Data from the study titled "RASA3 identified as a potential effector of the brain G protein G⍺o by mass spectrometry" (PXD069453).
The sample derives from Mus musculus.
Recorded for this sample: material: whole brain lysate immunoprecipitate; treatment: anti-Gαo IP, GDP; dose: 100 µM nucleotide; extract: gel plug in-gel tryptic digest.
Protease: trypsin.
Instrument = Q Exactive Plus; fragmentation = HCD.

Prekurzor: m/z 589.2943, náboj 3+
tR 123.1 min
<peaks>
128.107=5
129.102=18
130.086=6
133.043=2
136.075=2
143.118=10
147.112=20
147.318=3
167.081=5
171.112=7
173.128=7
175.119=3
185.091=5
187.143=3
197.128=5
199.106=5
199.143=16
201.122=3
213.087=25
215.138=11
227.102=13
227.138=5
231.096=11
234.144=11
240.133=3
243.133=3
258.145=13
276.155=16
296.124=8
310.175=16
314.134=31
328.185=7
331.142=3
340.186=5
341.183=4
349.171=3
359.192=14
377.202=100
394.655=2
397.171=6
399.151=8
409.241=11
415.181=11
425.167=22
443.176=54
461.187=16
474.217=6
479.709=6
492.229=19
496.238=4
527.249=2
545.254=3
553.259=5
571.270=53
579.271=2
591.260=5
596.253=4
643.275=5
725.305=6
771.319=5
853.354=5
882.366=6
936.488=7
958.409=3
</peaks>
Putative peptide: (ac)-ALTVPELTQQM(ox)FDSK
Probability: 85%
Mods: acetylation on the N-terminus and oxidation on M11; Formula: C77H124N18O27S; Monoisotopic mass: 1764.8604 Da; Precursor mass error: +0.4 ppm; Bonds covered: 7 of 14; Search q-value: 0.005; Precursor neutral mass: 1764.861 Da
Peak identities:
* 147.112 = y1
* 129.102 = y1-H2O
* 310.175 = b3-H2O
* 199.143 = a2
* 409.241 = b4-H2O
* 234.144 = y2
* 328.185 = b3
* 130.086 = y1-NH3
* 882.366 = y7-NH3
* 643.275 = y5
* 227.138 = b2
* 496.238 = y4
* 349.171 = y3
* 579.271 = y5-CH4SO